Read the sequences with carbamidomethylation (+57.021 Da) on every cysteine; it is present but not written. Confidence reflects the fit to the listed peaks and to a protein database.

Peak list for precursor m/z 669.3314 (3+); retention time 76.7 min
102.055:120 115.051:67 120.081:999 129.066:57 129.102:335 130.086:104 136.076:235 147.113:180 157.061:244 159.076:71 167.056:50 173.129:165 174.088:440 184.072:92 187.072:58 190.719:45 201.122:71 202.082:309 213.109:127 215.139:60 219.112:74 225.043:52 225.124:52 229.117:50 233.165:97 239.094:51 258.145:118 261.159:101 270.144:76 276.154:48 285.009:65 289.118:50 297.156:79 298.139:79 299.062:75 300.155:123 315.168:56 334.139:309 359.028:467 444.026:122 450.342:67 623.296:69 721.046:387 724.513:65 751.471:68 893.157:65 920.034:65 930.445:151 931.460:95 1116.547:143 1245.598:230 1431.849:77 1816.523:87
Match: NSIDAFIESVSKEYFEK (fairly high)
PTMs: none | Calculated mass: 2004.9680 Da | Share of listed intensity explained: 65% | Backbone bonds with an ion: 7 of 16 | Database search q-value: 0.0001
Fragment assignments:
* 120.081 = Imm-F
* 174.088 = a2
* 129.102 = y1-H2O
* 334.139 = int(DAF)
* 202.082 = b2
* 136.076 = Imm-Y
* 1245.598 = y10
* 147.113 = y1
* 173.129 = int(SI-CO)
* 930.445 = y7
* 1116.547 = y9
* 300.155 = int(IDA)
* 102.055 = Imm-E
* 258.145 = y2-H2O
* 130.086 = y1-NH3
* 261.159 = int(FI)
* 233.165 = int(FI-CO)
* 184.072 = b2-H2O
* 297.156 = b3-H2O
* 298.139 = b3-NH3
* 219.112 = int(AF)
* 159.076 = int(DA-CO)
* 201.122 = int(SI)
* 623.296 = y10++
* 187.072 = int(DA)
* 315.168 = b3
* 229.117 = int(ID)
* 276.154 = y2

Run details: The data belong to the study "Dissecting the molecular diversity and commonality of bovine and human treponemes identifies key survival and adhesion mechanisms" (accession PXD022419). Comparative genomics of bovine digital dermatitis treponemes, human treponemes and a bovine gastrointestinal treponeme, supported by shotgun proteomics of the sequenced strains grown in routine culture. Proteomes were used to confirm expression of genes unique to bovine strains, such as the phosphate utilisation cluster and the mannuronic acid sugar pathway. The sample: material: cell pellet. Proteolysis: trypsin. Measurements were performed with Q Exactive as the instrument.